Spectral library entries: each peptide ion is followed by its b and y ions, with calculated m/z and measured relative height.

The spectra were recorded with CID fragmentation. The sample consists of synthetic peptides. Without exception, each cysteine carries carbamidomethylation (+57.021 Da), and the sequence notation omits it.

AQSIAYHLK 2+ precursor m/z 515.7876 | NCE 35
	147.113   1 (y1)
	200.103   21 (b2)
	260.197   3 (y2)
	287.135   7 (b3)
	316.182   1 (y5(2+))
	386.193   1 (b7(2+))
	397.256   6 (y3)
	400.219   2 (b4)
	416.240   5 (y7(2+))
	471.256   11 (b5)
	480.269   6 (y8(2+))
	560.319   16 (y4)
	631.356   35 (y5)
	634.320   1 (b6)
	744.440   23 (y6)
	771.378   6 (b7)
	831.472   100 (y7)
	884.462   6 (b8)
	959.531   1 (y8)

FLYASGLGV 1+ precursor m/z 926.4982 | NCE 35
	261.160   1 (b2)
	288.192   1 (y3)
	345.213   1 (y4)
	424.223   3 (b3)
	432.245   8 (y5)
	495.260   3 (b4)
	503.282   9 (y6)
	582.292   8 (b5)
	639.314   21 (b6)
	666.346   14 (y7)
	752.398   100 (b7)
	779.430   1 (y8)
	809.419   32 (b8)

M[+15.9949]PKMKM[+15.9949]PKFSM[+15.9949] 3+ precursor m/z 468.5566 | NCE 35
	166.053   20 (y1)
	187.099   1 (b3(2+))
	245.095   8 (b2)
	253.085   6 (y2)
	313.154   16 (y5(2+))
	316.667   8 (b5(2+))
	373.190   8 (b3)
	386.672   44 (y6(2+))
	390.184   27 (b6(2+))
	400.154   6 (y3)
	438.711   6 (b7(2+))
	502.758   6 (b8(2+))
	504.231   7 (b4)
	516.240   31 (y8(2+))
	528.249   3 (y4)
	576.292   8 (b9(2+))
	580.287   30 (y9(2+))
	619.808   37 (b10(2+))
	625.301   100 (y5)
	628.814   79 (y10(2+))
	632.326   60 (b5)
	772.337   9 (y6)
	779.361   2 (b6)
	900.432   1 (y7)
	1004.509   1 (b8)
	1031.472   1 (y8)
	1151.577   1 (b9)

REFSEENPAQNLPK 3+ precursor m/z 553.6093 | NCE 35
	179.128   1 (y3(2+))
	217.113   1 (b3(2+))
	236.150   1 (y4(2+))
	244.166   25 (y2)
	260.629   1 (b4(2+))
	286.151   1 (b2)
	300.179   1 (y5(2+))
	325.151   1 (b5(2+))
	357.250   4 (y3)
	384.224   100 (y7(2+))
	389.672   5 (b6(2+))
	433.219   9 (b3)
	441.246   26 (y8(2+))
	446.693   20 (b7(2+))
	471.293   8 (y4)
	495.220   8 (b8(2+))
	505.767   5 (y9(2+))
	520.251   6 (b4)
	530.738   20 (b9(2+))
	570.288   1 (y10(2+))
	594.768   6 (b10(2+))
	599.351   25 (y5)
	613.804   1 (y11(2+))
	649.294   17 (b5)
	651.789   7 (b11(2+))
	670.388   10 (y6)
	687.338   1 (y12(2+))
	708.331   59 (b12(2+))
	756.857   2 (b13(2+))
	767.441   46 (y7)
	778.337   16 (b6)
	881.484   5 (y8)
	892.380   28 (b7)
	989.432   1 (b8)
	1010.527   1 (y9)
	1060.469   1 (b9)
	1302.571   1 (b11)

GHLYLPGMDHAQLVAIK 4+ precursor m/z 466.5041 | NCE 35
	147.113   1 (y1)
	166.121   1 (y3(2+))
	195.088   1 (b2)
	236.121   1 (b4(2+))
	260.197   1 (y2)
	272.197   1 (y5(2+))
	292.663   5 (b5(2+))
	293.852   1 (y8(3+))
	308.172   1 (b3)
	331.234   1 (y3)
	332.194   1 (y9(3+))
	336.226   1 (y6(2+))
	341.190   4 (b6(2+))
	369.700   1 (b7(2+))
	371.745   1 (y7(2+))
	374.511   1 (b10(3+))
	398.190   1 (b11(3+))
	427.232   100 (y12(3+))
	430.302   1 (y4)
	435.221   1 (b8(2+))
	440.274   1 (y8(2+))
	440.877   1 (b12(3+))
	471.235   3 (b4)
	478.571   1 (b13(3+))
	497.788   2 (y9(2+))
	511.594   1 (b14(3+))
	519.282   1 (y14(3+))
	535.273   1 (b15(3+))
	543.386   1 (y5)
	561.263   1 (b10(2+))
	563.308   4 (y10(2+))
	572.968   1 (b16(3+))
	584.319   24 (b5)
	596.782   1 (b11(2+))
	602.663   1 (y16(3+))
	640.345   45 (y12(2+))
	660.811   1 (b12(2+))
	671.445   1 (y6)
	681.372   1 (b6)
	696.887   1 (y13(2+))
	717.353   1 (b13(2+))
	738.393   1 (b7)
	742.482   1 (y7)
	778.419   1 (y14(2+))
	802.406   1 (b15(2+))
	869.434   1 (b8)
	879.541   1 (y8)
	984.461   1 (b9)
	1121.520   1 (b10)

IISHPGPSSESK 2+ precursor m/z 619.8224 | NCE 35
	227.175   2 (b2)
	234.145   8 (y2)
	303.174   1 (b6(2+))
	314.207   1 (b3)
	317.656   1 (y6(2+))
	346.167   1 (y7(2+))
	363.187   1 (y3)
	394.693   1 (y8(2+))
	395.216   1 (b8(2+))
	450.219   1 (y4)
	451.266   17 (b4)
	463.222   8 (y9(2+))
	503.254   1 (b10(2+))
	506.738   20 (y10(2+))
	537.251   1 (y5)
	546.770   1 (b11(2+))
	548.319   1 (b5)
	563.280   9 (y11(2+))
	605.341   3 (b6)
	634.304   4 (y6)
	691.326   7 (y7)
	702.393   1 (b7)
	788.378   100 (y8)
	789.425   40 (b8)
	876.457   1 (b9)
	925.437   5 (y9)
	1005.500   16 (b10)
	1012.469   17 (y10)
	1092.532   4 (b11)
	1125.553   1 (y11)

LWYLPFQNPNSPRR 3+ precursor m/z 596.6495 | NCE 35
	175.119   1 (y1)
	258.156   1 (y4(2+))
	300.171   12 (b2)
	315.178   1 (y5(2+))
	331.220   1 (y2)
	363.704   1 (y6(2+))
	420.725   1 (y7(2+))
	428.273   1 (y3)
	463.234   8 (b3)
	484.755   1 (y8(2+))
	558.289   1 (y9(2+))
	576.318   7 (b4)
	606.815   28 (y10(2+))
	629.348   1 (y5)
	663.357   17 (y11(2+))
	673.371   1 (b5)
	726.401   1 (y6)
	744.889   100 (y12(2+))
	807.415   1 (b13(2+))
	820.439   1 (b6)
	837.929   4 (y13(2+))
	840.443   1 (y7)
	948.498   1 (b7)
	1062.541   1 (b8)

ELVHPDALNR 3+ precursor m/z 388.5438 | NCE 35
	145.085   1 (y2(2+))
	175.119   2 (y1)
	201.627   4 (y3(2+))
	237.145   2 (y4(2+))
	240.134   1 (b4(2+))
	243.134   1 (b2)
	289.162   18 (y2)
	342.202   1 (b3)
	343.185   15 (y6(2+))
	346.174   1 (b6(2+))
	402.246   18 (y3)
	411.714   100 (y7(2+))
	438.235   1 (b8(2+))
	461.249   43 (y8(2+))
	473.283   2 (y4)
	479.261   1 (b4)
	495.256   1 (b9(2+))
	576.314   1 (b5)
	588.310   1 (y5)
	685.363   1 (y6)
	691.341   1 (b6)
	762.378   1 (b7)

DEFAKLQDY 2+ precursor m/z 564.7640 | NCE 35
	182.081   18 (y1)
	245.077   61 (b2)
	296.142   1 (b5(2+))
	297.108   52 (y2)
	333.676   1 (y5(2+))
	352.684   1 (b6(2+))
	369.195   1 (y6(2+))
	392.145   34 (b3)
	416.714   4 (b7(2+))
	425.167   10 (y3)
	442.729   19 (y7(2+))
	463.182   35 (b4)
	474.227   21 (b8(2+))
	507.251   1 (y8(2+))
	538.251   25 (y4)
	591.277   12 (b5)
	666.346   41 (y5)
	704.361   15 (b6)
	737.383   63 (y6)
	832.420   78 (b7)
	884.451   100 (y7)
	947.447   43 (b8)
	1013.494   1 (y8)

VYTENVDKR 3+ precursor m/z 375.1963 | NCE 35
	152.111   1 (y2(2+))
	175.119   1 (y1)
	209.624   1 (y3(2+))
	259.158   1 (y4(2+))
	263.139   10 (b2)
	303.214   2 (y2)
	316.180   2 (y5(2+))
	364.187   1 (b3)
	380.701   1 (y6(2+))
	418.241   1 (y3)
	431.225   100 (y7(2+))
	475.235   1 (b8(2+))
	493.229   1 (b4)
	512.757   23 (y8(2+))
	517.309   1 (y4)
	607.272   1 (b5)
	631.352   1 (y5)
	706.341   1 (b6)
	760.395   1 (y6)
	821.368   1 (b7)
	861.442   1 (y7)